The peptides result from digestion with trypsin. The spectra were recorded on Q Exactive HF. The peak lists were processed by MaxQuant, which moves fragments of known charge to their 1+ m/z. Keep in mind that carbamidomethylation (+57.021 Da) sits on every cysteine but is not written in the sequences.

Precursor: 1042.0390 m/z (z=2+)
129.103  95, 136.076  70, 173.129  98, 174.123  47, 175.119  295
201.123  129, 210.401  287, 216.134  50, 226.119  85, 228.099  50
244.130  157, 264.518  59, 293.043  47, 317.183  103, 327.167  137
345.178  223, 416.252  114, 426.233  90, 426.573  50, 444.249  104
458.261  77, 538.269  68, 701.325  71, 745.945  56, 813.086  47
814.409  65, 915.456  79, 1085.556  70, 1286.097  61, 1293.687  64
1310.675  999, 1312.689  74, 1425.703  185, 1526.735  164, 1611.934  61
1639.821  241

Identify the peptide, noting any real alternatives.
  VTSGVLTDPQGLTLYTFDR (confidence 0.99)

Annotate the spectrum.
175.119 -> y1 | 538.269 -> y4 | 701.325 -> y5 | 814.409 -> y6 | 915.456 -> y7 | 1085.556 -> y9 | 1310.675 -> y11 | 1425.703 -> y12 | 1526.735 -> y13 | 1639.821 -> y14 | 201.123 -> b2 | 345.178 -> b4 | 444.249 -> b5 | 327.167 -> b4-H2O | 426.233 -> b5-H2O | 173.129 -> a2 | 317.183 -> a4 | 416.252 -> a5 | 226.119 -> internal PQ | 244.130 -> internal SGV | 136.076 -> imm Y

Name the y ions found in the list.
y1, y4, y5, y6, y7, y9, y11, y12, y13 and y14.